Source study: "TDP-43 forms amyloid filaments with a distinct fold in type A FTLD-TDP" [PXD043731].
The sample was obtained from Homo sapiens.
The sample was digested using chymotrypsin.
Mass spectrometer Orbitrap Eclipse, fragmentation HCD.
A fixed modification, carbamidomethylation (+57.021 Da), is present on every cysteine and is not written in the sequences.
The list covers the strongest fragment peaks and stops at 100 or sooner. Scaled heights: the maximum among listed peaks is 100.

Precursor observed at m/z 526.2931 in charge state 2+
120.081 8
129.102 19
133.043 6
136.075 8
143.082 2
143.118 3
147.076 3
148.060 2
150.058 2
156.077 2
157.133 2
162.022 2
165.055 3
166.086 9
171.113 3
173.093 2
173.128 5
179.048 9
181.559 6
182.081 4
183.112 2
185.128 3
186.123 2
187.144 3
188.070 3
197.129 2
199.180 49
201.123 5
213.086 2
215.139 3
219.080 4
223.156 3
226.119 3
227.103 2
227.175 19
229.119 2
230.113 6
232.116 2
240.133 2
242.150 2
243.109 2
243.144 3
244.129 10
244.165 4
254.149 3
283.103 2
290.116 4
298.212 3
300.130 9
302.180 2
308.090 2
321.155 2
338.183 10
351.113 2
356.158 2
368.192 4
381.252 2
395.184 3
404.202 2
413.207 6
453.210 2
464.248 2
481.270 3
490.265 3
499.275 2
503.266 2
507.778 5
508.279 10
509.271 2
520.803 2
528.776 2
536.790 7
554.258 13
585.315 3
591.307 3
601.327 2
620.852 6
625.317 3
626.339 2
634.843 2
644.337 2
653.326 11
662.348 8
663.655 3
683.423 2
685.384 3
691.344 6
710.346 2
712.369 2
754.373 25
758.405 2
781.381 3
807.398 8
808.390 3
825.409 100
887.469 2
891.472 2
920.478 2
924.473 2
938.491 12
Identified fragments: 182.081 y1; 338.183 y2; 453.210 y3; 554.258 y4; 653.326 y5; 754.373 y6; 825.409 y7; 413.207 y7++; 938.491 y8; 227.175 b2; 298.212 b3; 321.155 y2-NH3; 807.398 y7-H2O; 808.390 y7-NH3; 404.202 y7-H2O++; 920.478 y8-H2O; 381.252 b4-H2O; 199.180 a2; 157.133 int. IA-CO; 173.093 int. AT; 173.128 int. TV-CO; 183.112 int. TV-H2O; 185.128 int. IA; 201.123 int. TV; 136.075 imm(Y)
Putative peptide: IIATVTDRY 99%
Precursor mass error: +0.7 ppm
Matched intensity: 53%
Cleavages seen: 8 of 8
Source protein: GRAM domain-containing protein 2B (GRAMD2B, Q96HH9)
Precursor neutral mass: 1050.572 Da
Residues whose order the peaks leave open: none